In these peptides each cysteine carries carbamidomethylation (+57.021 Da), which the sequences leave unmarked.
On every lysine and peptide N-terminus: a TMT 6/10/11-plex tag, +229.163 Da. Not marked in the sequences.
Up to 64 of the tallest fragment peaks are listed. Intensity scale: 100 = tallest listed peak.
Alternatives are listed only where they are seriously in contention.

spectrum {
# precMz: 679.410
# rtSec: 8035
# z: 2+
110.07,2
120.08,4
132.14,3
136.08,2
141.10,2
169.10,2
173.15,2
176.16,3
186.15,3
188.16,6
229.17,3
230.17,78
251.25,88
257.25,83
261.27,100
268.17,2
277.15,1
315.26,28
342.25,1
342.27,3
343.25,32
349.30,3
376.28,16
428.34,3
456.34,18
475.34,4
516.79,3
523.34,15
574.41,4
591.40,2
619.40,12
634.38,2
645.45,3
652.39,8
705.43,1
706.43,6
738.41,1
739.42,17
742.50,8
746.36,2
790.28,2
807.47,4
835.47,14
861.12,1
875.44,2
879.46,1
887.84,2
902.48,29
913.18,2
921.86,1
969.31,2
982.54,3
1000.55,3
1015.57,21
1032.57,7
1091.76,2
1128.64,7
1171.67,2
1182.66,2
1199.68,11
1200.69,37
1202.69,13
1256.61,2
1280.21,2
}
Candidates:
#1 IIYSEFK - 98%
Mods: only the fixed ones; Molecular formula: C60[13C]8H106N10[15N]2O16; Monoisotopic mass: 1356.8059 Da; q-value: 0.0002; Precursor neutral mass: 1356.805 Da
Peaks accounted for: immonium F (120.08) | immonium Y (136.08) | cleaved tag (230.17) | a1 (315.26) | b1 (343.25) | y1 (376.28) | a2 (428.34) | b2 (456.34) | y2 (523.34) | a3 (591.40) | b3 (619.40) | y3-H2O (634.38) | y3 (652.39) | b4 (706.43) | y4 (739.42) | a5 (807.47) | b5 (835.47) | y5 (902.48) | b6 (982.54) | y6 (1015.57)

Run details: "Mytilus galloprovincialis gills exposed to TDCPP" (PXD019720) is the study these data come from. Source organism: Mytilus galloprovincialis. Experimental condition: run type: fraction series; material: gills; mixed conditions: control, solvent control (acetone) and TDCPP 10 µg/L at 7 and 28 days; extract: high pH reversed-phase peptide fraction; fraction: fraction 6. Protease used: trypsin. The mass spectrometer was LTQ Orbitrap Elite.